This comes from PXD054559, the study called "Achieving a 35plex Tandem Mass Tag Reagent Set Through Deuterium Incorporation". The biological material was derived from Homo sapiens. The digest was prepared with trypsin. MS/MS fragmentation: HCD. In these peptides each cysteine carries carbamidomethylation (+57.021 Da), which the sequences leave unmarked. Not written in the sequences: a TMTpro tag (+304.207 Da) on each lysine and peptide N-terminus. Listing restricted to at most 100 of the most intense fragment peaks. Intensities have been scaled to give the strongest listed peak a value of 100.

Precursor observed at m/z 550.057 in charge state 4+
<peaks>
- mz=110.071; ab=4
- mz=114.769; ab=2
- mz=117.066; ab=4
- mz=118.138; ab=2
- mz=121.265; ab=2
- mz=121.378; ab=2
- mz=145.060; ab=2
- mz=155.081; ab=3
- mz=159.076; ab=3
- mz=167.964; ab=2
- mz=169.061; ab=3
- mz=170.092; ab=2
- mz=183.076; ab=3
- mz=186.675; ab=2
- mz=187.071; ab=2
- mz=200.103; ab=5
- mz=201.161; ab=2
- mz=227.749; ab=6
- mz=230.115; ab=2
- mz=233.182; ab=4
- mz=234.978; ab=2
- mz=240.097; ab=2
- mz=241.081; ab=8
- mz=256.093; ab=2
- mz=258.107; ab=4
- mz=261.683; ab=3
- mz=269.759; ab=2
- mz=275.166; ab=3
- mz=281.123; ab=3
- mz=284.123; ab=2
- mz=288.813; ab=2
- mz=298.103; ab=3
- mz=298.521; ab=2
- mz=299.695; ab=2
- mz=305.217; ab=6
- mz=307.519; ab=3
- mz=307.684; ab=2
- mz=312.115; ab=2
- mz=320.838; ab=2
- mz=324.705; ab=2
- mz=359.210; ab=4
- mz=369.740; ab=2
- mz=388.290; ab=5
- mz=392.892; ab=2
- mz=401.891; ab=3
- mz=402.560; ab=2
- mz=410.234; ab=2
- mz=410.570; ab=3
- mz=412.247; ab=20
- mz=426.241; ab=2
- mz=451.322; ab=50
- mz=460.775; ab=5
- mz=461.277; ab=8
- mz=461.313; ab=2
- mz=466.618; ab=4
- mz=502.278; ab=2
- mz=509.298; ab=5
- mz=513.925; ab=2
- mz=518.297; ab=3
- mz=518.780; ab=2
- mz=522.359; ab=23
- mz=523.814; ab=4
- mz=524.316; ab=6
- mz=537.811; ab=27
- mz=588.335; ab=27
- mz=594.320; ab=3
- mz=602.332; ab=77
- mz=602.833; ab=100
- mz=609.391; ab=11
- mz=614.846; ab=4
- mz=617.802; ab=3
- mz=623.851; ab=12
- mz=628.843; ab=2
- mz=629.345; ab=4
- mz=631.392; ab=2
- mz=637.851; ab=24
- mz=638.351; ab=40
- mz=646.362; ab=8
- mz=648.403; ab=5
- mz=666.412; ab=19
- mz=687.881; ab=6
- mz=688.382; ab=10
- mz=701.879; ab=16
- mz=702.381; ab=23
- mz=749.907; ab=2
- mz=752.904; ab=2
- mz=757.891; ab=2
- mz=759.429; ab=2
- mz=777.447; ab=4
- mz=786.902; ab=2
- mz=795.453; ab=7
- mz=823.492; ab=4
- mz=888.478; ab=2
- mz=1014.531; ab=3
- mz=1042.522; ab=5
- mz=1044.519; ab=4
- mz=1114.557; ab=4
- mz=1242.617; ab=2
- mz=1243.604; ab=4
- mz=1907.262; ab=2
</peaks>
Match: RHPAGPPGEAQEGSAK
Confidence: near certain, 99%
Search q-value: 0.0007
Protein: LLGL scribble cell polarity complex component 2 (LLGL2, Q6P1M3)
Species: Homo sapiens
Neutral mass: 2196.199 Da
Residues whose order the peaks leave open: P3-G5
Ion assignments:
m/z 602.833: b9^2+ isotope
m/z 602.332: b9^2+
m/z 451.322: y1
m/z 537.811: b8^2+
m/z 637.851: b10^2+
m/z 702.381: b11^2+ isotope
m/z 522.359: y2
m/z 412.247: b5^2+
m/z 666.412: y4
m/z 701.879: b11^2+
m/z 609.391: y3
m/z 795.453: y5
m/z 305.217: whole tag
m/z 648.403: y4-18
m/z 509.298: b7^2+
m/z 460.775: b6^2+
m/z 200.103: int. AQ
m/z 117.066: int. GS-28
m/z 823.492: b5
m/z 110.071: imm. H
m/z 258.107: int. QE
m/z 777.447: y5-18
m/z 629.345: b10-17^2+
m/z 155.081: int. GP
m/z 401.891: b9^3+
m/z 261.683: y2^2+
m/z 159.076: int. SA
m/z 307.519: b6^3+
m/z 275.166: b5^3+
m/z 169.061: int. GE-18
m/z 284.123: int. PGE
m/z 461.313: b1
m/z 628.843: b10-18^2+
m/z 187.071: int. GE
m/z 240.097: int. QE-18
m/z 145.060: int. GS
m/z 757.891: b12-17^2+
m/z 324.705: y4-18^2+
m/z 299.695: b2^2+
m/z 230.115: int. QE-28